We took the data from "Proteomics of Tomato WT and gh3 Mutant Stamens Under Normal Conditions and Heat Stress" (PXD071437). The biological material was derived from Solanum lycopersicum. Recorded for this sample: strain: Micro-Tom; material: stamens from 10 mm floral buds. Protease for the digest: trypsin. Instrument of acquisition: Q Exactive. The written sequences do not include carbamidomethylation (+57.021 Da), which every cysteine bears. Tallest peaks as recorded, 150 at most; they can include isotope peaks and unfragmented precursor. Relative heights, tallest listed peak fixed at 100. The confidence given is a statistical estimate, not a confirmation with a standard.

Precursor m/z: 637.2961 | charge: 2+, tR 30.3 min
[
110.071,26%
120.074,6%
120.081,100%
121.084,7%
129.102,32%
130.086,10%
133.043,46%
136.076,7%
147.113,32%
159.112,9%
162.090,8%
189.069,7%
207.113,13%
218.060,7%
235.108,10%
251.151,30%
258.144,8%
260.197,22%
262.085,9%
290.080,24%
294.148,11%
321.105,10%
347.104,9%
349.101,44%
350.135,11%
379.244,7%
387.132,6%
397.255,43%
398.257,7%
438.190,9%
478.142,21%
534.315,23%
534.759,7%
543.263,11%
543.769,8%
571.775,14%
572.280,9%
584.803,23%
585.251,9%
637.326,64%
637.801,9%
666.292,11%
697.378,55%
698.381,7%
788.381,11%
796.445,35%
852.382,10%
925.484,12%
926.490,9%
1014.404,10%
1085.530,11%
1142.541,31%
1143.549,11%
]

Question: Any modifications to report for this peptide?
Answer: No modifications to list.

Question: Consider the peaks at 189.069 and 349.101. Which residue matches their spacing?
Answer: That is a gap of 160.032, so it matches cysteine (C) with carbamidomethylation (residue mass 160.031).

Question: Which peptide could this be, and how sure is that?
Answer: MGCEVYHHLK (prob. 99%)

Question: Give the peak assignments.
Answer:
- immonium H, 110.071
- y1-H2O+, 129.102
- y1-NH3+, 130.086
- immonium C(cam), 133.043
- immonium Y, 136.076
- y1+, 147.113
- b2+, 189.069
- int GC, 218.060
- int HL, 251.151
- y2+, 260.197
- int CE-CO, 262.085
- int CE, 290.080
- a3+, 321.105
- int GCE, 347.104
- b3+, 349.101
- y3-H2O+, 379.244
- y3+, 397.255
- y3+ isotope, 398.257
- int YHH, 438.190
- b4+, 478.142
- y4+, 534.315
- y8++, 543.263
- y8++ isotope, 543.769
- y9++, 571.775
- y9++ isotope, 572.280
- y5+, 697.378
- y5+ isotope, 698.381
- y6+, 796.445
- y7+, 925.484
- y7+ isotope, 926.490
- y8+, 1085.530
- y9+, 1142.541
- y9+ isotope, 1143.549

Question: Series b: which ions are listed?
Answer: b2, b3 and b4.

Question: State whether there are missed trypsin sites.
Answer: No missed cleavages.

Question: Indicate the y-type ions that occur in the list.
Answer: y1, y2, y3, y4, y5, y6, y7, y8 and y9.